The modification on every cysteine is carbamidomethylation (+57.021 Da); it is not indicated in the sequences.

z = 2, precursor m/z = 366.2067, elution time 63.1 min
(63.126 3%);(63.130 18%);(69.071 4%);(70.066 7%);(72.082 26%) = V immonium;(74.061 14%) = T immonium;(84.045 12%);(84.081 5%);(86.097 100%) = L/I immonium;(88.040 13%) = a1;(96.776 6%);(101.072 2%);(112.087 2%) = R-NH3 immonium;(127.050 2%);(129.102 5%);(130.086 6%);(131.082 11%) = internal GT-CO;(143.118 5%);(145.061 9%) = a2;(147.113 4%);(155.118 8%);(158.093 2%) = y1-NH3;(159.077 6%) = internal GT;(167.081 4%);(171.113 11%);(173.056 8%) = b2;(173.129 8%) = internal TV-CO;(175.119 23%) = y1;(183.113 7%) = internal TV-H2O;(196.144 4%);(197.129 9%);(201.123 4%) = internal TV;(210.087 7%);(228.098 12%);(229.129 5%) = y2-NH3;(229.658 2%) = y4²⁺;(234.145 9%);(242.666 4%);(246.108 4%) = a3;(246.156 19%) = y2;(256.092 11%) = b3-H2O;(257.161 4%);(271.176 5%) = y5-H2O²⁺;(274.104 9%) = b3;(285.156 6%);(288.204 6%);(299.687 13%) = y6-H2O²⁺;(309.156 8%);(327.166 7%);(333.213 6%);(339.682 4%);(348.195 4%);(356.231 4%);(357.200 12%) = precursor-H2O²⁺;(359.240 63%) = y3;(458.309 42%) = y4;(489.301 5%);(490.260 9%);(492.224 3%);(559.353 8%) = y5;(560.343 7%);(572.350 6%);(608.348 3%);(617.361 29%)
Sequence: DGTVLAR [45%]; else DGTVIAR [45%]
Mass alone cannot separate the I and L versions.
Observed mass: 730.399 Da

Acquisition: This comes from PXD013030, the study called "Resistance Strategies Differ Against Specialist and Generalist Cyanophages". Experimental condition: organism: Synechococcus; treatment: cyanophage infection. The digest was prepared with trypsin. Note that the data were acquired on Q Exactive with HCD fragmentation.